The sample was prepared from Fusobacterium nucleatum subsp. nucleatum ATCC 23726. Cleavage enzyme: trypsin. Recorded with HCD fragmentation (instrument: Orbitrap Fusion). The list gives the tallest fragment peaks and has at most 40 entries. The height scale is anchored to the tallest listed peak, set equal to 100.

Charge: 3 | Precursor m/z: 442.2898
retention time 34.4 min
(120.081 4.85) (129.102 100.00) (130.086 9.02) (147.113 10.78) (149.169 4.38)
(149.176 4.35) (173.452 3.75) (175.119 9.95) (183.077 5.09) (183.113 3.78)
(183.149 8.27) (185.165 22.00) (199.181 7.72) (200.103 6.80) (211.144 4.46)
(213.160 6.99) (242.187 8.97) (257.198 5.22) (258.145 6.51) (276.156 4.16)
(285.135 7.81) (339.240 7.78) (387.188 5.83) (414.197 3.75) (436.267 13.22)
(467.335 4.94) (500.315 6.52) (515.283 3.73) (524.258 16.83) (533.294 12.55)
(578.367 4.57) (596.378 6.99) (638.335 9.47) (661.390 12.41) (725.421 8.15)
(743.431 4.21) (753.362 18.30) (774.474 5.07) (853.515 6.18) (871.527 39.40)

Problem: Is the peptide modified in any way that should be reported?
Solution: No modifications to list.

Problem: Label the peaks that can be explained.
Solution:
147.113 → y1 +K
276.156 → y2 +E
533.294 → y4 +KE
661.390 → y5 +K
774.474 → y6 +I
871.527 → y7 +P
436.267 → y7++
500.315 → y8++ +K
213.160 → b2 +VL
129.102 → y1-H2O
130.086 → y1-NH3
258.145 → y2-H2O
387.188 → y3-H2O
515.283 → y4-H2O
853.515 → y7-H2O
185.165 → a2
339.240 → internal LKP
467.335 → internal KPIK
596.378 → internal PIKKE
725.421 → internal PIKKEE

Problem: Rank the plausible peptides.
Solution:
#1 VLLKPIKKEEK, probability 99%

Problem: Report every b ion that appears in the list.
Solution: b2.

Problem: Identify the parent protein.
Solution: Co-chaperonin GroES (groES, Q8R5X6), residues 10 to 20.

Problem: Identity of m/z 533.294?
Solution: m/z 533.294 = y4; the last 4 residues (KEEK), charge 1+.

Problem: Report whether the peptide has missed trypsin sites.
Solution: Yes: after K7 and K8 (2 in all).